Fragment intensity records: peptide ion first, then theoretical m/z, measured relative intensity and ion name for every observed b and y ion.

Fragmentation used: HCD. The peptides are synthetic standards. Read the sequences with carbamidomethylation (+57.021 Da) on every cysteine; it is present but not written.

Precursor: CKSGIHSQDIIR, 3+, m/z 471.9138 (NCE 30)
175.119 28 y1
288.203 3 y2
289.133 9 b2
342.168 20 b6++
385.684 9 b7++
401.287 22 y3
434.735 39 y7++
491.277 5 y8++
507.227 18 b9++
516.314 23 y4
519.788 11 y9++
546.270 9 b5
563.304 100 y10++
627.352 29 y11++
644.373 23 y5
683.329 5 b6
731.405 81 y6
868.464 14 y7

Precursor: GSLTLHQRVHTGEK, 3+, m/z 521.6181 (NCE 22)
145.061 5 b2
147.113 5 y1
359.193 5 b4
477.759 21 y8++
546.289 42 y9++
602.831 42 y10++
609.336 5 b6
644.349 5 b12++
653.355 100 y11++
708.871 26 b13++
709.897 42 y12++

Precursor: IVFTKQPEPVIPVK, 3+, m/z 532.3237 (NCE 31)
147.113 16 y1
213.160 58 b2
246.181 4 y2
326.723 13 y6++
343.234 94 y3
360.228 2 b3
439.771 4 y8++
456.318 13 y4
555.386 3 y5
567.848 18 y10++
618.372 12 y11++
652.439 62 y6
691.906 50 y12++
717.429 6 b6
741.440 12 y13++
781.482 4 y7
878.535 100 y8
943.525 2 b8
1006.593 13 y9
1040.578 11 b9
1134.688 3 y10
1139.646 3 b10